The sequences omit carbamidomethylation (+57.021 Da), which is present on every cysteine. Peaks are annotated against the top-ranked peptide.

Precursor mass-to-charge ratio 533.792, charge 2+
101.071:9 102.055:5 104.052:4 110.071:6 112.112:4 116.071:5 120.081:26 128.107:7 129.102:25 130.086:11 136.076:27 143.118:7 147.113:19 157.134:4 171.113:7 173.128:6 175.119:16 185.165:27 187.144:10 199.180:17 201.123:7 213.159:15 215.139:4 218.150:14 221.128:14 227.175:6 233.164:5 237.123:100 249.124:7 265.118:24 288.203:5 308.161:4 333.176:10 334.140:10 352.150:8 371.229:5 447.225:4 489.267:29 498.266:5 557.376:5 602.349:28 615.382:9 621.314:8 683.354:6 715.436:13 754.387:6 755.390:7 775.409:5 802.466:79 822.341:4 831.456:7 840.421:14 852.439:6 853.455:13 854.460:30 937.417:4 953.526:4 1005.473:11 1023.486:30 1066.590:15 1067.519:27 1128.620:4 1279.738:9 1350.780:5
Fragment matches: y1+ (147.11), y2+ (218.15), y3+ (333.18), y5+ (489.27), y6+ (602.35), y7+ (715.44), y8+ (802.47), b2+ (265.12), b3+ (352.15), y1-H2O+ (129.10), y1-NH3+ (130.09), y2-NH3+ (201.12), b3-H2O+ (334.14), b4-H2O+ (447.23), a2+ (237.12), internal LG-CO (143.12), internal LG (171.11), internal LL-CO (199.18), internal LL (227.18), internal SLLG (371.23), Y immonium (136.08)
Suggested sequence: TYSLLGVDAK, probability 99%
Elemental formula: C48H79N11O16 | Theoretical neutral mass: 1065.5706 Da | Intensity explained: 52% | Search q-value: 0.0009 | Stretches of unproven order: T1-Y2, G6-V7

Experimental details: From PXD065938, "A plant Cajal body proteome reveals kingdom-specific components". The sample is from Nicotiana benthamiana. Conditions of this sample: material: leaf nuclear fractions and isolated Cajal bodies; extract: fluorescence-activated sorted nuclei and particles, crosslink reversed; method: label-free, Orbitrap Exploris 480, top20 HCD; pooled peak list. Cleaved with trypsin. Multiply charged fragments may be listed at their singly charged m/z, since the data were charge-deconvoluted.